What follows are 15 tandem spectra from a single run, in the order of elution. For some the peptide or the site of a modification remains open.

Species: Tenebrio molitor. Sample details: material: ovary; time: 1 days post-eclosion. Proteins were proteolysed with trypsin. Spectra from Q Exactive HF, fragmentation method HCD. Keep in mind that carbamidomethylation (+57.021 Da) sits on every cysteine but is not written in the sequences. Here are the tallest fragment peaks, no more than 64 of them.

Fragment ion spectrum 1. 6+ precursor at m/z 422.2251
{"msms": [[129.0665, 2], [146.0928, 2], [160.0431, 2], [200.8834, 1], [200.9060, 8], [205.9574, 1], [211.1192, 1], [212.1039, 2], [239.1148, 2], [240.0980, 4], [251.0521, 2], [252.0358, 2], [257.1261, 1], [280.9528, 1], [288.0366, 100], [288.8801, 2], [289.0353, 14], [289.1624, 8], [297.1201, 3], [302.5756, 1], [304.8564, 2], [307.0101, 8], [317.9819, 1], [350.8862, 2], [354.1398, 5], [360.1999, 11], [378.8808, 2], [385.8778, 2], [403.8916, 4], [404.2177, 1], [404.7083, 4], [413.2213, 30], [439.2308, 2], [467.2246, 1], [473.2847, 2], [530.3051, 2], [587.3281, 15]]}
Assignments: none made
Peptide: not identified

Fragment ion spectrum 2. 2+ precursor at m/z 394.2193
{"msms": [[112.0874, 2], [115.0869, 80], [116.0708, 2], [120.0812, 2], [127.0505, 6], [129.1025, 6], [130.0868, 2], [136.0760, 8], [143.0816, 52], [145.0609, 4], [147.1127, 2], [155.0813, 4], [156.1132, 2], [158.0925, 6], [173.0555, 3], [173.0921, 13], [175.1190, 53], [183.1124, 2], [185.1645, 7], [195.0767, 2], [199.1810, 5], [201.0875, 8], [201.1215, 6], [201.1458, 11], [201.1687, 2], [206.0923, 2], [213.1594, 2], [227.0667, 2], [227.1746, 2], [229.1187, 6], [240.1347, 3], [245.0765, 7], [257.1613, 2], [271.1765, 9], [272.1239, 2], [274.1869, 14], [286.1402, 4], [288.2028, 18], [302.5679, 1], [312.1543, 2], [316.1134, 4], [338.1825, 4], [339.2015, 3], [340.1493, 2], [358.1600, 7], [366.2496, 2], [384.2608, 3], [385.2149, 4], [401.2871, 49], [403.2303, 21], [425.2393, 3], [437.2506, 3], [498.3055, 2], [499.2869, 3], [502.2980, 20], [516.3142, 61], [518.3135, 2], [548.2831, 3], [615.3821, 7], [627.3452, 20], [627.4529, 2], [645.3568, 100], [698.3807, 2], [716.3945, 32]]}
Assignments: immonium R-NH3 = 112.09; a2 = 115.09; b2 = 143.08; y1-NH3 = 158.09; internal AE-CO = 173.09; y1 = 175.12; internal LI-CO = 199.18; internal AE = 201.09; internal DL-CO = 201.12; internal ED-H2O = 227.07; internal LI = 227.17; internal DL = 229.12; internal ED = 245.08; y2-NH3 = 271.18; b3 = 272.12; y2 = 288.20; internal AED = 316.11; internal EDL-H2O = 340.15; internal EDL = 358.16; y3-NH3 = 384.26; parent-H2O^2+ = 385.21; y3 = 401.29; y4-H2O = 498.31; y4-NH3 = 499.29; y4 = 516.31; y5-H2O = 627.35; y5 = 645.36; y6-H2O = 698.38; y6 = 716.39
Peptide: AAEDLIR - 95%
Modifications: none
Calculated mass: 786.4236 Da
Matched intensity: 77%

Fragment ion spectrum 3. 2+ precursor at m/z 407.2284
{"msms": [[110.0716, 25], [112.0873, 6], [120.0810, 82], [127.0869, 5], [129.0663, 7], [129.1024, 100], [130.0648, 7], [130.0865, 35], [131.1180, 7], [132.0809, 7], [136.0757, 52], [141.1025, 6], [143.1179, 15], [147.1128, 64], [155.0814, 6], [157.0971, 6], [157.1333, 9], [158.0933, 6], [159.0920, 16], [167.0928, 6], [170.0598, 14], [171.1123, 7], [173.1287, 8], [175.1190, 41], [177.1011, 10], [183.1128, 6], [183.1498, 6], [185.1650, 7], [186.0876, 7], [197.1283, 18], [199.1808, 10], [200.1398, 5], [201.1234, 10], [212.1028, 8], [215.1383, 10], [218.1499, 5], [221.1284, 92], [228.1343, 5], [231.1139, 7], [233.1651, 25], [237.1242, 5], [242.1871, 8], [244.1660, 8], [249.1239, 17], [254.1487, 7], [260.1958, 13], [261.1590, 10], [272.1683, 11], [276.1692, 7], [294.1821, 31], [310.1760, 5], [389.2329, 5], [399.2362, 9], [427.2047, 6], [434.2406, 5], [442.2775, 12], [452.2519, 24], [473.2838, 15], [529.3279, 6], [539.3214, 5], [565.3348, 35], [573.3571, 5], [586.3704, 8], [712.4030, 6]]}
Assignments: immonium F = 120.08; y1-H2O = 129.10; y1-NH3 = 130.09; y1 = 147.11; a2 = 221.13; b2-H2O = 231.11; b2 = 249.12; y2-H2O = 276.17; y2 = 294.18; y4-H2O = 434.24; y4 = 452.25; y5 = 565.33; y6 = 712.40
Peptide: TFIGTFK - 90%
Modifications: none
Calculated mass: 812.4432 Da
Matched intensity: 49%

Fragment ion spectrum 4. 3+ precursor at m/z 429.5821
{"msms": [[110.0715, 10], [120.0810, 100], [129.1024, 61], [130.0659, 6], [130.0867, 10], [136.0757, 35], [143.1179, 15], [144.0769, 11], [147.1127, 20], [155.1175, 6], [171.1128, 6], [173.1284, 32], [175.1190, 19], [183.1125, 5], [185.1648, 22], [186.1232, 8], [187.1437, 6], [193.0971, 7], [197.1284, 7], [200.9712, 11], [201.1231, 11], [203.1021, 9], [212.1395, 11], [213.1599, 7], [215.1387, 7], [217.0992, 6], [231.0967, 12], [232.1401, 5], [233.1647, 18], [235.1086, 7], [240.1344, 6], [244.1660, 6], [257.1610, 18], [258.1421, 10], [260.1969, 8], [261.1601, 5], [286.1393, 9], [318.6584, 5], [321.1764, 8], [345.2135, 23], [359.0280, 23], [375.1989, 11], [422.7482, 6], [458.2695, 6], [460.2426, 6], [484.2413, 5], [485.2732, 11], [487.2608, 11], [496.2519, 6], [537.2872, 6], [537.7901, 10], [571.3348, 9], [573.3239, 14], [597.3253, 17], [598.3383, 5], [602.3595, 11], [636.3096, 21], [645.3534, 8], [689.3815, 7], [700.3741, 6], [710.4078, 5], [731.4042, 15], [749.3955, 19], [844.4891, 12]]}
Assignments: y1 = 175.12; a2 = 185.16; b2 = 213.16; y2 = 232.14; y7^2+ = 422.75; y9^2+ = 537.79; y5 = 602.36; y6 = 731.40; y7 = 844.49
Peptide: LVTEIEELKGR - 90%
Modifications: none
Calculated mass: 1285.7242 Da
Matched intensity: 13%

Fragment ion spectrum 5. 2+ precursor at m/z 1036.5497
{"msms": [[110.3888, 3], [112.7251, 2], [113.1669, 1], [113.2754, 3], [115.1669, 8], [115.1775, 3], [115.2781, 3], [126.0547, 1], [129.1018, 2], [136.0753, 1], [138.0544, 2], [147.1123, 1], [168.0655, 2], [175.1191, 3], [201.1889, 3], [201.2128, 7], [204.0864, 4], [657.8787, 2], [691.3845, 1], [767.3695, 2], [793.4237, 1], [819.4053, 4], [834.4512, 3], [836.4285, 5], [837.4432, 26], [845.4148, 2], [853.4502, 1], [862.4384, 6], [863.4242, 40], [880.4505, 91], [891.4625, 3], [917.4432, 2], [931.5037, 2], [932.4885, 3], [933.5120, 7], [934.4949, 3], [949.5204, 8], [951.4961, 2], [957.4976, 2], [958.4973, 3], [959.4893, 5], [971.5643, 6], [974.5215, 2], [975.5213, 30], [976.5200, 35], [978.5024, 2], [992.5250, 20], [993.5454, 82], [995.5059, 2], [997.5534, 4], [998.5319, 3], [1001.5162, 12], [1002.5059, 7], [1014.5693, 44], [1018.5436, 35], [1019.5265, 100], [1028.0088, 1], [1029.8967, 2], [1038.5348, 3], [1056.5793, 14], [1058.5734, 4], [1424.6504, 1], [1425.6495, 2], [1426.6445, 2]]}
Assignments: none made
Peptide: unassigned

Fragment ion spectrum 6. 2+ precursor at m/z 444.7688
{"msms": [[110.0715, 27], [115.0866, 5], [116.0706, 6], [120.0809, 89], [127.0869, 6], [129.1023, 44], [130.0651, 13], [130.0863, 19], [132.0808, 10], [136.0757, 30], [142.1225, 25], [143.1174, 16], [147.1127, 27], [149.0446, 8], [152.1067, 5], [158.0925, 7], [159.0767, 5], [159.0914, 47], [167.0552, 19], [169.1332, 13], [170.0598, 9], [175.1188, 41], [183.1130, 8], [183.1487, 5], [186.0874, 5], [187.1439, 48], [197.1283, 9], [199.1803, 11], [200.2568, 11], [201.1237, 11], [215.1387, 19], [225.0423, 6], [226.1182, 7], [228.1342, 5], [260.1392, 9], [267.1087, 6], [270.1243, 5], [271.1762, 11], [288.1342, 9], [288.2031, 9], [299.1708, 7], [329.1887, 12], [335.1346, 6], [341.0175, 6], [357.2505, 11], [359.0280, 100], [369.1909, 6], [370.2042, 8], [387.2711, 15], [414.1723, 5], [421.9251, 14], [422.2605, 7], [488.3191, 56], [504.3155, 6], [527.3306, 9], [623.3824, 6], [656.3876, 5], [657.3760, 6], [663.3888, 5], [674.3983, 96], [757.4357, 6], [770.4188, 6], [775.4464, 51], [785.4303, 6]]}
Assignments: y1-NH3 = 158.09; immonium W = 159.09; y1 = 175.12; a2 = 187.14; b2-H2O = 197.13; b2 = 215.14; y2-NH3 = 271.18; y2 = 288.20; y5-NH3^2+ = 329.19; y3 = 387.27; y4 = 488.32; y5-H2O = 656.39; y5-NH3 = 657.38; y5 = 674.40; y6-H2O = 757.44; y6 = 775.45
Peptide: ITWTVIR - 98%
Modifications: none
Calculated mass: 887.5229 Da
Matched intensity: 39%

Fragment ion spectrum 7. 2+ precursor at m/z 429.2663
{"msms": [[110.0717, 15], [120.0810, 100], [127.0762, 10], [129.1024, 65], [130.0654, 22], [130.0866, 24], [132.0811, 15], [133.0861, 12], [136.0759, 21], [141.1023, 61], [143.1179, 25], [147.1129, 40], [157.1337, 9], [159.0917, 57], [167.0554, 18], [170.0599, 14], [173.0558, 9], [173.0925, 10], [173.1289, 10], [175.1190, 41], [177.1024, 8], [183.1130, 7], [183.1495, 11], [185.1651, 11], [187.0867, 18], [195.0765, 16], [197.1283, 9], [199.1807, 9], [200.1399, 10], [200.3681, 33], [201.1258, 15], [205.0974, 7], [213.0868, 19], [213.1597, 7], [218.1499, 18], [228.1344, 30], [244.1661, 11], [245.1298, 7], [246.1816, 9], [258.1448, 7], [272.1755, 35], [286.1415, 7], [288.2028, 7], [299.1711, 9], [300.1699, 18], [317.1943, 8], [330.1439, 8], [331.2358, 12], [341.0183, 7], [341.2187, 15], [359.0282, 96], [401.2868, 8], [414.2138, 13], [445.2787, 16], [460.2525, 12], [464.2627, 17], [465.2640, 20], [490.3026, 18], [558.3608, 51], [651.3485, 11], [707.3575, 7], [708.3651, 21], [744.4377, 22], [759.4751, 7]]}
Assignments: y1-H2O = 129.10; y1-NH3 = 130.09; y1 = 147.11; immonium W = 159.09; internal GGI = 228.13; a2 = 272.18; internal GGIA = 299.17; b2 = 300.17; y3 = 331.24; b4 = 414.21; y6 = 558.36; y7 = 744.44
Peptide: IWGGIAIK - 75% / WLIVAGAK - 5%

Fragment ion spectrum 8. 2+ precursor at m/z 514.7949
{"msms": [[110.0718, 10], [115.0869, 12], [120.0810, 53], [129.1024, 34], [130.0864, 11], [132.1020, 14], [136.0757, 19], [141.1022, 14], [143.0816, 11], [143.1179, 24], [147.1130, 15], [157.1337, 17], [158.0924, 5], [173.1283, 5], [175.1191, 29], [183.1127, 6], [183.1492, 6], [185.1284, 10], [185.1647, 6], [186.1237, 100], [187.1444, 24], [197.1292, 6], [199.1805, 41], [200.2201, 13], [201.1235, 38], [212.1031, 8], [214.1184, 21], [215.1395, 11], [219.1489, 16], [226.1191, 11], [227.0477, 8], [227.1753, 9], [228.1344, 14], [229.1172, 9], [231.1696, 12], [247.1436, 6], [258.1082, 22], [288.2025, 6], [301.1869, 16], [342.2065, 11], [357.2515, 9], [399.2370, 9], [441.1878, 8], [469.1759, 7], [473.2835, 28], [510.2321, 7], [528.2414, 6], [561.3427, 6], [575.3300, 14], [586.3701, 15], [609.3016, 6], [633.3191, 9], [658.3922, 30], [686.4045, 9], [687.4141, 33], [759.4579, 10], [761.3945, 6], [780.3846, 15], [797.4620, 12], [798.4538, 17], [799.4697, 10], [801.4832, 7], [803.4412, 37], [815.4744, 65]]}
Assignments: a2 = 115.09; immonium F = 120.08; y1-H2O = 129.10; y1-NH3 = 130.09; b2 = 143.08; y1 = 147.11; b3 = 258.11; y5 = 561.34; y6 = 658.39
Peptide: AADLPPLGFK - 65%

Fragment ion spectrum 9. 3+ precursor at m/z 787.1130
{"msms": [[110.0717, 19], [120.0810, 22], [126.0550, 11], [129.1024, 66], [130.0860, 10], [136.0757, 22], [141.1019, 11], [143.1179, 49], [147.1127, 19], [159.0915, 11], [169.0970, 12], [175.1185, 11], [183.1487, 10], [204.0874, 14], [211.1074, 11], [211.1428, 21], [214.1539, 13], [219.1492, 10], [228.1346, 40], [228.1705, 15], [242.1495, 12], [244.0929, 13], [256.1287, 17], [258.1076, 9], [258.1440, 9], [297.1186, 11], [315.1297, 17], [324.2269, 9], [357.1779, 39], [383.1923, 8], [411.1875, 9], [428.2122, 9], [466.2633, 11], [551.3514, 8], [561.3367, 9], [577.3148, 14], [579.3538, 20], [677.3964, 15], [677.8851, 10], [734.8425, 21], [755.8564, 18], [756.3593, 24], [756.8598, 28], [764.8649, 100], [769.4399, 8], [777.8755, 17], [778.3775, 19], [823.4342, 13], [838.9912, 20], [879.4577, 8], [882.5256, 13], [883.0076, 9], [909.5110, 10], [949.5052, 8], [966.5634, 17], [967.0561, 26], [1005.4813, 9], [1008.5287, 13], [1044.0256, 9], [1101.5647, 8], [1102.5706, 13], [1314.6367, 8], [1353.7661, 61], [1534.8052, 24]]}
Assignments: immonium H = 110.07; immonium F = 120.08; y1-H2O = 129.10; y1-NH3 = 130.09; y1 = 147.11; b2-NH3 = 211.11; b2 = 228.13; internal PAS = 256.13; internal NEA-H2O = 297.12; internal NEA = 315.13; internal PLL = 324.23; b3 = 357.18; b4-NH3 = 411.19; b4 = 428.21; internal PASPL = 466.26; internal PASPLL = 579.35; y13^2+ = 677.40; y16^2+ = 838.99; y17^2+ = 882.53; y9 = 909.51; y19^2+ = 966.56; y13 = 1353.77
Peptide: INEAPASPLLPFTVAHGGQAIKK - 90%
Modifications: none
Calculated mass: 2358.3060 Da
Matched intensity: 40%

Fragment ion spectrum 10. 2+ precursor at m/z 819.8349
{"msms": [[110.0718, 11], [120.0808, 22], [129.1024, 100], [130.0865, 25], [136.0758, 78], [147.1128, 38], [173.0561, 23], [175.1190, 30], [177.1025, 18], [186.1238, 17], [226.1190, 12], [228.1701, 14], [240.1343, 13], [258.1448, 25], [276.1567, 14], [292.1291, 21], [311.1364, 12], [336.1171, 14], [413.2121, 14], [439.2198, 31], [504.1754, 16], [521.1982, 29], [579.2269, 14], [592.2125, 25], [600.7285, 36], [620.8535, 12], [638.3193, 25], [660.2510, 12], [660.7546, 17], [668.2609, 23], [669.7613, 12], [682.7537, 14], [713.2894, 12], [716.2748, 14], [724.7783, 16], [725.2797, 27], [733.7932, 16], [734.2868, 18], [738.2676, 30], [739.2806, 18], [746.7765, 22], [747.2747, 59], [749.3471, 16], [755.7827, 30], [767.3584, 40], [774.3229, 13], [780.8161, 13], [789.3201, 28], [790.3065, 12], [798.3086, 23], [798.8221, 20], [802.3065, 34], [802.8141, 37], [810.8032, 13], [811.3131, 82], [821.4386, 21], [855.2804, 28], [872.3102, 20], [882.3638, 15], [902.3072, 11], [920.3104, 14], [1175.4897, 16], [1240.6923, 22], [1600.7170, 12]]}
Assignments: none made
Peptide: not identified

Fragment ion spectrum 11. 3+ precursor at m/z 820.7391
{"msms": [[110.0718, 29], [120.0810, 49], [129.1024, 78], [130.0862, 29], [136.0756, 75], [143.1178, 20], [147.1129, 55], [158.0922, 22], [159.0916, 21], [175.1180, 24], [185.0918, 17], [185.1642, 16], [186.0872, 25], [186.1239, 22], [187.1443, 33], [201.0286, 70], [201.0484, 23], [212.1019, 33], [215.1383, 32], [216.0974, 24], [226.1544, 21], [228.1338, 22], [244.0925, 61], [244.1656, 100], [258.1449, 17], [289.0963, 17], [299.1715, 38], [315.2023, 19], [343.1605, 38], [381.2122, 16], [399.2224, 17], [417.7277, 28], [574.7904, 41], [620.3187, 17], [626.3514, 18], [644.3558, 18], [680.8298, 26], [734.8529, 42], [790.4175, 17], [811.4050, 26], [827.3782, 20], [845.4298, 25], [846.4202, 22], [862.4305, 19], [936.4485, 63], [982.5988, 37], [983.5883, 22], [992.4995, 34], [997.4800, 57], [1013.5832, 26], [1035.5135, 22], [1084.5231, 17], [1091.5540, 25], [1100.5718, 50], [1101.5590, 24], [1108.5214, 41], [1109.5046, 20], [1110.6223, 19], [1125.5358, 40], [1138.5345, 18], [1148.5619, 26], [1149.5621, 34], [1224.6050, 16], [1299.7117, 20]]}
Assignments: y1-H2O = 129.10; y1-NH3 = 130.09; immonium Y = 136.08; y1 = 147.11; immonium W = 159.09; y2-H2O = 226.15; y2 = 244.17; b3 = 315.20; y11^2+ = 680.83; y7 = 936.45; y8 = 1035.51; y9 = 1149.56
Peptide: KSVPVETGTSNPNNVDYDWLPK - 90%
Modifications: none
Calculated mass: 2459.1969 Da
Matched intensity: 27%

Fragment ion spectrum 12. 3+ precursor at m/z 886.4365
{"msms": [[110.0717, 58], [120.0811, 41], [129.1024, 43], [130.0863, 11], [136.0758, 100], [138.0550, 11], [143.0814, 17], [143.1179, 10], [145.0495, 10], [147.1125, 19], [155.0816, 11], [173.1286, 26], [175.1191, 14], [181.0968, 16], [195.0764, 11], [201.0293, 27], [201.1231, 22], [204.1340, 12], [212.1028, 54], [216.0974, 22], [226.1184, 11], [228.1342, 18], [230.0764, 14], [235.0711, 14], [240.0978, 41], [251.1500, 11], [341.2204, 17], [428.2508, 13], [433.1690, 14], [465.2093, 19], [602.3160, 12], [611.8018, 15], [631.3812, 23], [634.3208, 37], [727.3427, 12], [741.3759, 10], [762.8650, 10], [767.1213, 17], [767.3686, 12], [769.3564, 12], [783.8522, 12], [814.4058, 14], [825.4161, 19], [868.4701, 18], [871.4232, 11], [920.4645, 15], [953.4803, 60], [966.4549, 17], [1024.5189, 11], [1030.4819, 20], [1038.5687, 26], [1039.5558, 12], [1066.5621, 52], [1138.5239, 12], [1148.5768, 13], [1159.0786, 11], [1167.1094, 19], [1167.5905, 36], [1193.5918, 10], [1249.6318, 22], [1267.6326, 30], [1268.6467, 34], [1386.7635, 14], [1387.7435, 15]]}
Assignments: none made
Peptide: not identified

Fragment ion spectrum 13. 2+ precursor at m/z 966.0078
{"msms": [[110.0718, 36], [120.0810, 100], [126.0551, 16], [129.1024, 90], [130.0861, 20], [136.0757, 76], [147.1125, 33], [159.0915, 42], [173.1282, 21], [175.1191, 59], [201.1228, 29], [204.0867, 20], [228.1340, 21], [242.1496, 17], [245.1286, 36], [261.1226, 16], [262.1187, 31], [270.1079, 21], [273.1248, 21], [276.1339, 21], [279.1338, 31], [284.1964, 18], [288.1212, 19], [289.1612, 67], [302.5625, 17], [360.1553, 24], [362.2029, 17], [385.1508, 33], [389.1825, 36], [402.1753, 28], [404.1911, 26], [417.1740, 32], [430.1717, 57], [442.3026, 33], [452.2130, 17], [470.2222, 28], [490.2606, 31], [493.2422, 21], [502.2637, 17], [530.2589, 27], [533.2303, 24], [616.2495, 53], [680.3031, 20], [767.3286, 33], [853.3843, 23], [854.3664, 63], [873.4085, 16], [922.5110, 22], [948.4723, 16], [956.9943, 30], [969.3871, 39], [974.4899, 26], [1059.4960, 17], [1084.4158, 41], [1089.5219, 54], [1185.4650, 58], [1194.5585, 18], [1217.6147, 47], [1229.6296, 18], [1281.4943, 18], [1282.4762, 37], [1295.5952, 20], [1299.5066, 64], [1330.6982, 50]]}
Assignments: y1 = 175.12; b3-H2O = 270.11; b3 = 288.12; b5-H2O = 470.22; y4 = 490.26; parent-H2O^2+ = 956.99; y8 = 974.49; y9 = 1089.52; y10 = 1217.61; y11 = 1330.70
Peptide: ESALSILKDIQQDSEVR - 90%
Modifications: none
Calculated mass: 1930.0007 Da
Matched intensity: 17%

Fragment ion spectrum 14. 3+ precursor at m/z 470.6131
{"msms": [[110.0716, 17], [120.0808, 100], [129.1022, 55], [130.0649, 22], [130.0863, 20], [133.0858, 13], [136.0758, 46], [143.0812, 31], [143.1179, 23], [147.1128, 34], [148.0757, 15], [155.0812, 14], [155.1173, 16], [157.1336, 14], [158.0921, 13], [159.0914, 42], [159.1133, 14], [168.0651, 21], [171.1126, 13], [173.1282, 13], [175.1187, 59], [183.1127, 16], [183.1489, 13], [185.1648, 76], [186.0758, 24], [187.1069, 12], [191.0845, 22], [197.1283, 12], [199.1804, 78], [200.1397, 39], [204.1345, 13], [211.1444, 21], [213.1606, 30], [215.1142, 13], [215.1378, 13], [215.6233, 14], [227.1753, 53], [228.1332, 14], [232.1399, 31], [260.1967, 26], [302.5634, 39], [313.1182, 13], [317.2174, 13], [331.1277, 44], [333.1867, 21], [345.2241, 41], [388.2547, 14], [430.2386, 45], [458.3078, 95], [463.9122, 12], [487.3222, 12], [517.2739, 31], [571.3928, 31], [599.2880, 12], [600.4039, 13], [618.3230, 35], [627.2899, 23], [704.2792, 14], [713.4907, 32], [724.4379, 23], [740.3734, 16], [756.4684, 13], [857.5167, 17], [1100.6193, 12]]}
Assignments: y1-NH3 = 158.09; immonium W = 159.09; y1 = 175.12; a2 = 185.16; b2 = 213.16; y2-NH3 = 215.11; y2 = 232.14; y3 = 345.22; y4 = 458.31; y5 = 571.39; internal PGWTNA = 627.29; y7 = 756.47; y8 = 857.52; y10 = 1100.62
Peptide: LVPGWTNAIIIGR - 99%
Modifications: none
Calculated mass: 1408.8191 Da
Matched intensity: 29%

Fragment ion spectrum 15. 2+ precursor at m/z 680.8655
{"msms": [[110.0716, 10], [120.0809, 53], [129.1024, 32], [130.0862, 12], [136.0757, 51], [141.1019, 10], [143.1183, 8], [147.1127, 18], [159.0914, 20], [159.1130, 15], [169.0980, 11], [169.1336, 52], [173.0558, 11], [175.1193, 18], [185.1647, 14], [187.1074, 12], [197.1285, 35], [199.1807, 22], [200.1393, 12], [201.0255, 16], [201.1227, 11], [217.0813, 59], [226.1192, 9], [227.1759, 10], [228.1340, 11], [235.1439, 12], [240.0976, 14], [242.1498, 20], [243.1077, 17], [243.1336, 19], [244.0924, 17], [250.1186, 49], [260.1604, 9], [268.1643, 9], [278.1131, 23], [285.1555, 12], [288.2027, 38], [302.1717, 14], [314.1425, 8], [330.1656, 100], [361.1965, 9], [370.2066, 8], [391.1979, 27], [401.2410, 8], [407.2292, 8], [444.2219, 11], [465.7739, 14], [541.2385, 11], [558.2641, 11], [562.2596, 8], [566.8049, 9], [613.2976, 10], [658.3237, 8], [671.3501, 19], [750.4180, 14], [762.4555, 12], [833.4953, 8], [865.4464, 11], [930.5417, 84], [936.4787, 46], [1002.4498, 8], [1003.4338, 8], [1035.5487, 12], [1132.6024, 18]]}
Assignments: none made
Peptide: unassigned